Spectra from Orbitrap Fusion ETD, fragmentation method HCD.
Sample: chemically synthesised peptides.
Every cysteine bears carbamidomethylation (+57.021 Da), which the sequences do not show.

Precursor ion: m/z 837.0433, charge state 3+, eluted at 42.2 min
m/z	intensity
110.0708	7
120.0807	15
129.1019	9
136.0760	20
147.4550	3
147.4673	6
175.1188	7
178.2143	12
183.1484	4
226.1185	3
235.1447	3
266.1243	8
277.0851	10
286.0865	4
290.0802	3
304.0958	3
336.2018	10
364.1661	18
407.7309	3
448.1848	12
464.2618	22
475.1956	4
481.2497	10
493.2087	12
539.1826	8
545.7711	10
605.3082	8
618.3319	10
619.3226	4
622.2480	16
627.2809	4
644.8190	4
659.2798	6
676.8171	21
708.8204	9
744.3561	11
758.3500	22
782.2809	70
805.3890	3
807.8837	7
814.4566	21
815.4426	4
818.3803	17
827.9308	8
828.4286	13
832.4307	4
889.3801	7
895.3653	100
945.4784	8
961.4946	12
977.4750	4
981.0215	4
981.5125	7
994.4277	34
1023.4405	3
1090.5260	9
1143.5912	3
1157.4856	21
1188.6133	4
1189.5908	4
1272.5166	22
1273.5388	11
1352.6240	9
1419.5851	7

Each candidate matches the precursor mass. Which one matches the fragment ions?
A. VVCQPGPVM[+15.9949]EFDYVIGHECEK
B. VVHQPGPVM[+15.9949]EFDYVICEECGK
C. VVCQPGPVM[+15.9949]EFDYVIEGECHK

Choose B, VVHQPGPVM[+15.9949]EFDYVICEECGK. Per candidate, the matched b and y ions number 0 for A, 24 for B and 0 for C.

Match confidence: very high
Annotated peaks:
| m/z | ion |
|---|---|
| 110.0708 | immonium H |
| 120.0807 | immonium F |
| 129.1019 | y_1-H2O+ |
| 136.0760 | immonium Y |
| 226.1185 | internal QP |
| 266.1243 | internal HQ |
| 277.0851 | internal M[+15.9949]E |
| 290.0802 | internal CE |
| 336.2018 | b_3+ |
| 364.1661 | y_3+ |
| 407.7309 | b_8++ |
| 448.1848 | y_7++ |
| 464.2618 | b_4+ |
| 475.1956 | y_4-H2O+ |
| 481.2497 | b_9++ |
| 493.2087 | y_4+ |
| 539.1826 | internal M[+15.9949]EFD |
| 545.7711 | b_10++ |
| 618.3319 | b_6+ |
| 622.2480 | y_5+ |
| 627.2809 | internal PGPVM[+15.9949]E |
| 676.8171 | b_12++ |
| 758.3500 | b_13++ |
| 782.2809 | y_6+ |
| 807.8837 | b_14++ |
| 814.4566 | b_8+ |
| 895.3653 | y_7+ |
| 961.4946 | b_9+ |
| 994.4277 | y_8+ |
| 1023.4405 | y_17++ |
| 1090.5260 | b_10+ |
| 1157.4856 | y_9+ |
| 1272.5166 | y_10+ |
| 1273.5388 | y_10+ 13C |
| 1352.6240 | b_12+ |
| 1419.5851 | y_11+ |